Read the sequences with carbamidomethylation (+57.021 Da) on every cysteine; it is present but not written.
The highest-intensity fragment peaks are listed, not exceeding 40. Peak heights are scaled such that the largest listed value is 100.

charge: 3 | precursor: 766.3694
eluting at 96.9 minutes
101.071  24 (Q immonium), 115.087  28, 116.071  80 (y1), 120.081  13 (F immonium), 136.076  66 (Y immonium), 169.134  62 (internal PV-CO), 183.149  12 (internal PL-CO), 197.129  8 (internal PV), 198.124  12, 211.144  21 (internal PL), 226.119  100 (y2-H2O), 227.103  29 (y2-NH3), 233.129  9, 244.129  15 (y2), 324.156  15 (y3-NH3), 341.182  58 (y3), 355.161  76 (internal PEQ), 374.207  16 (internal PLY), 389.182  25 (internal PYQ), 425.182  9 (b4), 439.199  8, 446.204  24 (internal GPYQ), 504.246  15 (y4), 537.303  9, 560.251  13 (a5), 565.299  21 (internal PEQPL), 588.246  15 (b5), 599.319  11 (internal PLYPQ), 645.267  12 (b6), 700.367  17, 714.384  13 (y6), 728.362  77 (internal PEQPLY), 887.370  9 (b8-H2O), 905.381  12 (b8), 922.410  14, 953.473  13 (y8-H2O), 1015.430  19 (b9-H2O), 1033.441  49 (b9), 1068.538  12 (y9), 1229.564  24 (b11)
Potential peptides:
#1 FGYGYGPYQPVPEQPLYPQP 99%
Formula: C112H149N23O30
Calculated mass: 2296.0841 Da
Precursor error: +1.0 ppm
From protein: Statherin (STATH, P02808)
Location: 33-52

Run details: The origin of the sample is Homo sapiens. Conditions of this sample: material: saliva; clinical group: healthy; fraction: 1. Fragmentation: HCD.